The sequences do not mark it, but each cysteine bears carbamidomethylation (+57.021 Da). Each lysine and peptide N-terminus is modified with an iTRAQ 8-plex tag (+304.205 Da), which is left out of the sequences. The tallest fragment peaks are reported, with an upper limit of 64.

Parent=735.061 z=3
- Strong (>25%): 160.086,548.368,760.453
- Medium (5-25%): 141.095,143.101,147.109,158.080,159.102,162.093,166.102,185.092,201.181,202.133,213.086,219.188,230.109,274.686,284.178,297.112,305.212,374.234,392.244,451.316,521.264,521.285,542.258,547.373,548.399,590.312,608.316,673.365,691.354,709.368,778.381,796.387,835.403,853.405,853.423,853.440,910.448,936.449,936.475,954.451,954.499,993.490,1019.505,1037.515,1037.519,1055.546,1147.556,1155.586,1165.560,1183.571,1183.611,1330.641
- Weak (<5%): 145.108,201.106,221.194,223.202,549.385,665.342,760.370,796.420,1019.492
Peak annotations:
* 185.09 = int PD-CO
* 213.09 = int PD
* 274.69 = y2^2
* 305.21 = intact tag
* 392.24 = b1
* 451.32 = y1
* 521.29 = b2
* 548.37 = y2
* 590.31 = b3-H2O
* 608.32 = b3
* 691.35 = b4-H2O
* 709.37 = b4
* 760.45 = y4
* 778.38 = b5-H2O
* 796.39 = b5
* 835.40 = b6-H2O
* 853.42 = b6
* 936.45 = b7-H2O
* 954.45 = b7
* 1037.52 = b8-H2O
* 1165.56 = b9-H2O
* 1183.57 = b9
* 1330.64 = b10
Proposed peptide: SESTSGTTQFIPDPK, probability 99%
PTMs: only the fixed ones
Calculated mass: 2202.1630 Da
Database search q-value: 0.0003
Species: Mus musculus
Observed mass: 2202.161 Da
Order not fixed by the main ion series: T8-Q9, P12-D13

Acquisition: The sample analysed here came from Mus musculus. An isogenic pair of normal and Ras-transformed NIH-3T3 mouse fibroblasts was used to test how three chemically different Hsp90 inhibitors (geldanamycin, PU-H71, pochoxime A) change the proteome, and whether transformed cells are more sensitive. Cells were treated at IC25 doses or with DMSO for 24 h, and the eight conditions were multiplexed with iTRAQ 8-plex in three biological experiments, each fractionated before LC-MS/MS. Sample details: material: cultured fibroblast cells; time: 24 h treatment; medium: DMEM with 10% fetal bovine serum; mixed in run: normal NIH-3T3 and Ras-transformed NIH-3T3 cells treated with vehicle (DMSO), geldanamycin, PU-H71 or pochoxime A. Cleaved with trypsin. Instrument for these spectra: TripleTOF 5600.